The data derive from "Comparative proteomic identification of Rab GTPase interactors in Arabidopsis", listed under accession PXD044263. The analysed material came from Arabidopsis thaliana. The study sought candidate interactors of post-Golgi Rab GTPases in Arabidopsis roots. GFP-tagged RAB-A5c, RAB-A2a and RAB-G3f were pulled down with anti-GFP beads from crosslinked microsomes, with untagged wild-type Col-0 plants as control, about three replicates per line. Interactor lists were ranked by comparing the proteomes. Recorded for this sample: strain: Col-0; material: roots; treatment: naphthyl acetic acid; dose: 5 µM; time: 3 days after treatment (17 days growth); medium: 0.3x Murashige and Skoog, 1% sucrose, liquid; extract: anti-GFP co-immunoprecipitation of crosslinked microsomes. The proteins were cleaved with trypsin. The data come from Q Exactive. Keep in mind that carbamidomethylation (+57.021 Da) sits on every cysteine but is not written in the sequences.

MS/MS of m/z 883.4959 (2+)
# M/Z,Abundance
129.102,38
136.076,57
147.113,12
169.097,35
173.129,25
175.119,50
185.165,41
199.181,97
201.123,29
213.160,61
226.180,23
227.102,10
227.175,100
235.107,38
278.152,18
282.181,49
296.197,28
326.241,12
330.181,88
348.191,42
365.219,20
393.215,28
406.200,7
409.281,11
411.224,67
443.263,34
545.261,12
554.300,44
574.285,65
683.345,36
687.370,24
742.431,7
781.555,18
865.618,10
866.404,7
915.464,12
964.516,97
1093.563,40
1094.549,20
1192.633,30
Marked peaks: {"147.113": "y1", "278.152": "y2", "554.300": "y4", "683.345": "y5", "964.516": "y8", "1093.563": "y9", "1192.633": "y10", "227.175": "b2", "129.102": "y1-H2O", "443.263": "b4-H2O", "199.181": "a2", "282.181": "int. PAI", "330.181": "int. LFS-H2O", "348.191": "int. LFS", "406.200": "int. IEY", "411.224": "int. EPAI", "574.285": "int. PAIEY", "687.370": "int. PAIEYI", "136.076": "imm. Y"}
Best match: LLFSLVEPAIEYIMK
Match confidence: 0.99
Could also be: nothing close
PTMs: none | Monoisotopic mass: 1764.9736 Da | Precursor mass error: +2.1 ppm | Bond coverage: 8 of 14 | Measured neutral mass: 1764.977 Da | Residues the ladder does not order: F3-L5, P8-I10, Y12-I13